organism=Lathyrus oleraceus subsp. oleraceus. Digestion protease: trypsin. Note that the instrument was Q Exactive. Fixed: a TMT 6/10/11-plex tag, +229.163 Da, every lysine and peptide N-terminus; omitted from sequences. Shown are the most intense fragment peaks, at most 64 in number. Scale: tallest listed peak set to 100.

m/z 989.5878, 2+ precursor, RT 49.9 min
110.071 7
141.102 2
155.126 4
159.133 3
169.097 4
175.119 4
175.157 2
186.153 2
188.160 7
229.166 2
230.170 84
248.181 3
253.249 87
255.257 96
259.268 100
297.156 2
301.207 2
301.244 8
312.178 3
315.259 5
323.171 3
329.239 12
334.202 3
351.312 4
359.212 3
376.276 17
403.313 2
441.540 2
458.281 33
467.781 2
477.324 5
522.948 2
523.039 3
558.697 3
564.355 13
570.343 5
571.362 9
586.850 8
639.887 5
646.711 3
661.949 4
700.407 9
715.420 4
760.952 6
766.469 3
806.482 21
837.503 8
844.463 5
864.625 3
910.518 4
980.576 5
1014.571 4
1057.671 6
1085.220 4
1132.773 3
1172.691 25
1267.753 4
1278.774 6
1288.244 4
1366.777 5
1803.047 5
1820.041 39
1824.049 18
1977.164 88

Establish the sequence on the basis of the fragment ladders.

With m/z 989.5878 and charge 2+, the precursor has a neutral mass of 1977.161 Da.

From the C-terminus, the y series, with water plus one proton (19.018) as its origin:
y1 376.276: +357.258 = K(+229.16)
y2 477.324: +101.048 = T
y3 564.355: +87.031 = S
y5 806.482: +242.127 = perhaps E + L/I (order unknown)
y7 1278.774: +472.292 = perhaps D + K(+229.16) (order unknown)
Between the last y ion and the whole peptide (MH+): 699.39 = a gap of unknown composition

b-ion ladder, read starting at the N-terminus, from a single proton (1.007):
b1 329.239: +328.232 = V with the terminal +229.16
b2 458.281: +129.042 = E
b3 571.362: +113.081 = L/I
b4 700.407: +129.045 = E
b5 1057.671: +357.264 = K(+229.16)
b6 1172.691: +115.020 = D

Result: VELEKD[242.127 Da]STK, incomplete where a mass is shown. L is written for L/I.

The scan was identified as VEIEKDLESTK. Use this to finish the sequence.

- LE: calculated 242.127, observed 242.127
Its calculated mass is 1977.160 Da, and the precursor gives 1977.161.

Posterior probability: 99%
Marked peaks: cleaved tag = 230.17; a1 = 301.24; b1 = 329.24; y1 = 376.28; b2 = 458.28; y2 = 477.32; y3 = 564.36; b3 = 571.36; b6++ = 586.85; y7++ = 639.89; b4 = 700.41; int IEKD = 715.42; y9++ = 760.95; y5 = 806.48; precursor-H2O++ = 980.58; b5 = 1057.67; b6 = 1172.69; y7 = 1278.77